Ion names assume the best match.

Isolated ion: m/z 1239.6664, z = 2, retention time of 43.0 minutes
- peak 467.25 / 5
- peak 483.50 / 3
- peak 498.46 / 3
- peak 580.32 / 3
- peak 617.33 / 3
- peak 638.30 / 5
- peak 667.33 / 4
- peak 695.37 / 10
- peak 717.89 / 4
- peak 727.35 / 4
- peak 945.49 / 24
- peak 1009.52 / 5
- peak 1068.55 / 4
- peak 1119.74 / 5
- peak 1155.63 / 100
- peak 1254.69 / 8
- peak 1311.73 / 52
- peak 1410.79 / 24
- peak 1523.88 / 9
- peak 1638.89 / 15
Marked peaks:
945.49: y9
1155.63: y11
1254.69: y12
1311.73: y13
1410.79: y14
1523.88: y15
1638.89: y16
727.35: b8
1068.55: b11
638.30: b7-H2O
667.33: int PLPEET
Peptide: EMPIGGAALDLVGVPLPEETISAAK 90%
Formula: C110H184N26O36S
Calculated monoisotopic mass: 2477.3087 Da
Mass error: +3.8 ppm
Share of listed intensity explained: 86%
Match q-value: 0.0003
Residues the ladder does not order: E1-A8, P15-L16, P17-K25

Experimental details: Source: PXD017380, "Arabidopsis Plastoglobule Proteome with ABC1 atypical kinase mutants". Sample source (organism): Arabidopsis thaliana. Sample details: strain: Col-0; time: 2.5 weeks growth; medium: soil, 16 hour photoperiod. Enzymatic digestion was performed using trypsin. What were the spectra measured on? Q Exactive.